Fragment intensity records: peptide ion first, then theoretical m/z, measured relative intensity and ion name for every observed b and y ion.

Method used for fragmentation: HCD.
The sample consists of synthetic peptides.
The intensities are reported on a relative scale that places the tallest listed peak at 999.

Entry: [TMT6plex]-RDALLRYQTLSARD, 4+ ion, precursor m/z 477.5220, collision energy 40
134.045/90 y1
181.095/50 y3^2
193.639/240 b1^2
251.153/529 b2^2
286.671/130 b3^2
290.146/60 y2
318.873/90 b6^3
343.213/240 b4^2
361.183/160 y3
373.228/30 b7^3
399.755/130 b5^2
415.914/20 b8^3
448.215/999 y4
449.596/80 b9^3
487.291/50 b10^3
501.298/60 b2
516.302/80 b11^3
559.338/200 b7^2
561.299/360 y5
611.831/80 y10^2
623.367/30 b8^2
662.347/210 y6
685.419/70 b4
703.891/40 y12^2
761.405/30 y13^2
790.405/40 y7
798.503/50 b5
953.469/70 y8

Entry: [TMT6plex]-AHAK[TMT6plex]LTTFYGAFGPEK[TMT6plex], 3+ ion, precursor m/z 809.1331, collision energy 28
301.207/410 b1
301.689/190 y3^2
330.200/40 y4^2
376.276/759 y1
403.734/40 y5^2
433.784/350 b4^2
438.266/250 b2
490.326/340 b5^2
505.318/100 y2
509.303/140 b3
540.850/380 b6^2
591.374/529 b7^2
602.371/649 y3
659.393/999 y4
664.908/589 b8^2
746.440/360 b9^2
774.951/689 b10^2
806.461/569 y5
810.469/779 b11^2
866.561/90 b4
877.498/210 y6
884.003/240 b12^2
912.514/190 b13^2
934.520/639 y7
959.048/50 y13^2
979.645/60 b5
994.567/130 y14^2
1025.562/70 b15^2
1063.096/150 y15^2
1097.583/320 y8
1244.651/140 y9
1328.809/40 b8
1345.699/130 y10
1446.747/120 y11
1548.894/60 b10
1619.931/60 b11

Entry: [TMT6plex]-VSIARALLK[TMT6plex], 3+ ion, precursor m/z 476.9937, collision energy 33
245.184/50 y2^2
301.726/30 y3^2
329.239/180 b1
376.276/909 y1
378.750/689 b5^2
414.269/100 b6^2
415.295/30 y5^2
416.271/150 b2
450.813/30 y6^2
470.811/150 b7^2
489.360/999 y2
507.355/90 y7^2
527.353/190 b8^2
529.355/400 b3
550.871/589 y8^2
600.392/609 b4
602.444/380 y3
673.481/430 y4
1100.735/20 y8

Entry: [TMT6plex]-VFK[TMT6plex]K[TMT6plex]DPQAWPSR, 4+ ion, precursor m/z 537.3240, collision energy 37
175.119/889 y1
180.106/10 y3^2
262.151/60 y2
329.239/400 b1
359.204/490 y3
397.612/40 b4^3
417.286/70 b3^2
435.955/999 b5^3
468.306/50 b6^3
476.307/150 b2
510.992/210 b7^3
534.671/40 b8^3
545.283/140 y4